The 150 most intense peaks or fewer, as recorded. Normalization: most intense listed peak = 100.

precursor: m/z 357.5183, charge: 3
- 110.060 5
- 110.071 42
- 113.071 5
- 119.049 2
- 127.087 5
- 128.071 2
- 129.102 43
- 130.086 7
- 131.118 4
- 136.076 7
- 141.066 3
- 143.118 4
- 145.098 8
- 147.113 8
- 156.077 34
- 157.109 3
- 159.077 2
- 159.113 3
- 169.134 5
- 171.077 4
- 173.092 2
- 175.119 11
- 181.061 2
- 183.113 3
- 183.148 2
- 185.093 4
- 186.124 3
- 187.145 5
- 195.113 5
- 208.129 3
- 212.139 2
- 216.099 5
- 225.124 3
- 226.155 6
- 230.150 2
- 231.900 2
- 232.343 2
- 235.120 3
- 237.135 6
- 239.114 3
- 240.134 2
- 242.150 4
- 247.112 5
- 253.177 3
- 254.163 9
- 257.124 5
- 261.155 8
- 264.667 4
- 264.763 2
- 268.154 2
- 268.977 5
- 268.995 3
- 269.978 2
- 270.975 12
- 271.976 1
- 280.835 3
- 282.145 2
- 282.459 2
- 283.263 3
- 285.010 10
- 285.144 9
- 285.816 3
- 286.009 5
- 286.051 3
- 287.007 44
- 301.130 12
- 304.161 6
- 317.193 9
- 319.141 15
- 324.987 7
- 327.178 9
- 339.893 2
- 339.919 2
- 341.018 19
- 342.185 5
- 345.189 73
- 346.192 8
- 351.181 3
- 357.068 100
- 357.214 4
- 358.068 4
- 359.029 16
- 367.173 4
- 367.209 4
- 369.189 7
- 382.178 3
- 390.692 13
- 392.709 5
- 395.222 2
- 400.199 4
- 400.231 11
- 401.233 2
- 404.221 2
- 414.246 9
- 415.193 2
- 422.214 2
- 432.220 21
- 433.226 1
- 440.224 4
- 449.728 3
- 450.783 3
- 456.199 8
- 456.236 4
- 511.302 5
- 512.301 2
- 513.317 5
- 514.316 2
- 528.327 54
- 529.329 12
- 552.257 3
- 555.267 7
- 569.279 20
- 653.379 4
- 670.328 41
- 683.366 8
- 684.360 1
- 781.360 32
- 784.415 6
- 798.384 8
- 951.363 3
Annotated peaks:
| m/z | ion |
|---|---|
| 110.071 | imm. H |
| 136.076 | imm. Y |
| 145.098 | a_2 |
| 156.077 | y_1 |
| 173.092 | b_2 |
| 301.130 | y_2-18 |
| 319.141 | y_2 |
| 342.185 | y_5^2 |
| 392.709 | y_6^2 |
| 449.728 | y_7^2 |
| 456.199 | y_3 |
| 555.267 | y_4 |
| 683.366 | y_5 |
| 784.415 | y_6 |
Putative IDs:
  ATNTKVHYH [firm]
Error: +2.4 ppm | Bonds covered: 7 of 8 | Protein: B-cell CLL/lymphoma 6 member B protein (BCL6B, Q8N143) | Location: 466-474 | Organism: Homo sapiens | Order not fixed by the main ion series: A1-T2

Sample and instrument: Source species: Homo sapiens. Experimental condition: material: primary tumor tissue (colon); clinical group: colorectal adenocarcinoma; extract: HLA class I peptides (W6/32 immunoprecipitation). The peptides were measured without protease digestion. For these measurements the instrument was Orbitrap Ascend.